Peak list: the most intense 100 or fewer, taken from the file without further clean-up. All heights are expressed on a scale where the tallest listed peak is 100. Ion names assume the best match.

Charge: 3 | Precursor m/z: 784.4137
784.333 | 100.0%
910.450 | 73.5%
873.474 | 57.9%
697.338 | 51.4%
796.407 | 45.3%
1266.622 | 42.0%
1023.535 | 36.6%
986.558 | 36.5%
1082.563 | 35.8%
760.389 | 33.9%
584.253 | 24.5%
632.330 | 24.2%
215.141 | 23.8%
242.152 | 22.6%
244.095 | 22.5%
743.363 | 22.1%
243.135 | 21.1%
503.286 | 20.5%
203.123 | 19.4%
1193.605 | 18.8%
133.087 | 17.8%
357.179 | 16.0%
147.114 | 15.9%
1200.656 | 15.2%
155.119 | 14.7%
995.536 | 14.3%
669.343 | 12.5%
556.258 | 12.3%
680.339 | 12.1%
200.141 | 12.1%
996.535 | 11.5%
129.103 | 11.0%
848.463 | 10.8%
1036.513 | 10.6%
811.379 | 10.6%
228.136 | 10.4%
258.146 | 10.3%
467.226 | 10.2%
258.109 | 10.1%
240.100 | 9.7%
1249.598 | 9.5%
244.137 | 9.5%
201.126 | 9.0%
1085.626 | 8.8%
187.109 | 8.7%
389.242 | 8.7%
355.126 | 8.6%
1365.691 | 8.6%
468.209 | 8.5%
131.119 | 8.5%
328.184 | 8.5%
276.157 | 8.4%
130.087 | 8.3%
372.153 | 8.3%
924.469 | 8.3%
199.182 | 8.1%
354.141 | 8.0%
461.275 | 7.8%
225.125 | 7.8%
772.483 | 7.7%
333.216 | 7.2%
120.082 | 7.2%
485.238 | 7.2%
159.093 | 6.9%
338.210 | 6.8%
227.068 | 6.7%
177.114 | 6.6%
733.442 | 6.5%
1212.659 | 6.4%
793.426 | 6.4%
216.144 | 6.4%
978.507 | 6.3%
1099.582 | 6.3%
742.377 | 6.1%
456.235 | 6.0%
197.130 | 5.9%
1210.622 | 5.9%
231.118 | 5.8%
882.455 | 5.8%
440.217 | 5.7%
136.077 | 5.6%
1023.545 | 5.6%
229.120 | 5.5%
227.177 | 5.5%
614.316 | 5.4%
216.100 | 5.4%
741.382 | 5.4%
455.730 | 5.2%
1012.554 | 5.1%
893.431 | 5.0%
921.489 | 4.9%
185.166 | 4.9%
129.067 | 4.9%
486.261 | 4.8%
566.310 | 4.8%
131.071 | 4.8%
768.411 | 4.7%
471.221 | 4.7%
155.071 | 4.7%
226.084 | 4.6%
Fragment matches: y1 at 147.114; y2 at 276.157; y3 at 389.242; y4 at 503.286; y5 at 632.330; y6 at 760.389; y7 at 873.474; y8 at 986.558; y9 at 1085.626; y10 at 1200.656; b2 at 231.118; b5 at 584.253; b6 at 697.338; b7 at 796.407; b8 at 910.450; b8^2 at 455.730; b9 at 1023.535; b11 at 1266.622; b12 at 1365.691; y1-H2O at 129.103; y1-NH3 at 130.087; y2-H2O at 258.146; y4-NH3 at 486.261; y5-H2O at 614.316; y6-H2O at 742.377; y6-NH3 at 743.363; b8-NH3 at 893.431; b11-NH3 at 1249.598; a2 at 203.123; a5 at 556.258; a6 at 669.343; a7 at 768.411; a8 at 882.455; a9 at 995.536; internal-IL-CO at 199.182; internal-NI-CO at 200.141; internal-LE-CO at 215.141; internal-QD-CO at 216.100; internal-LE-H2O at 225.125; internal-IL at 227.177; internal-NI at 228.136; internal-QE-H2O at 240.100; internal-IQ at 242.152; internal-LE at 243.135; internal-QD at 244.095; internal-QE at 258.109; internal-DTH at 354.141; internal-IQD at 357.179; internal-QEN at 372.153; internal-DTHL at 467.226; internal-NIQD at 471.221; internal-LQEN at 485.238; internal-LE-CO 13C at 216.144; b8^2 13C at 456.235; a9 13C at 996.535
Putative peptide: VMDTHLVNIQDVILQENLEK (prob. 99%)
Mass error: -0.4 ppm; Intensity explained: 66%; Backbone bonds with an ion: 16 of 19; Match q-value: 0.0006; Protein match: TBC1 domain family member 5 (TBC1D5, Q92609); Residues: 612-631; Precursor neutral mass: 2350.219 Da; Order not fixed by the main ion series: V1-M2, D3-H5

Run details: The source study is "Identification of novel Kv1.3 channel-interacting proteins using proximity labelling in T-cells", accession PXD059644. Sampled organism(s): Homo sapiens. Recorded for this sample: strain: Jurkat clone E6-1; material: cells; medium: RPMI-1640 with 10% FBS. The peptides come from proteins digested with trypsin. The spectra were recorded on Q Exactive. Fragments with a clear isotope pattern were recalculated as singly charged ions.